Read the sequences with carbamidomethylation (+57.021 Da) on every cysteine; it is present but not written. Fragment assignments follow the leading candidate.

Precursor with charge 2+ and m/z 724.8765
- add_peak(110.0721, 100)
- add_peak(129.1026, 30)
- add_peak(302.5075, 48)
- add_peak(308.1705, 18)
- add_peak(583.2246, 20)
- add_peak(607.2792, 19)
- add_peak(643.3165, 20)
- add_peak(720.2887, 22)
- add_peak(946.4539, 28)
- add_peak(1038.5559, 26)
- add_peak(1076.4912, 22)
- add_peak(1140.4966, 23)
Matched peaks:
mz,ion
110.0721,H immonium
129.1026,y1-H2O
583.2246,b6
643.3165,b12-NH3++
720.2887,b7
946.4539,b9
1038.5559,y9
Putative peptide: AMAHGDHIINNKK, probability 90%
Modified residues: none
Chemical formula: C61H101N21O18S
Bond coverage: 4 of 12

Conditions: Source species: Nasonia vitripennis. Peptides were generated by digestion with trypsin. Recorded on Q Exactive HF.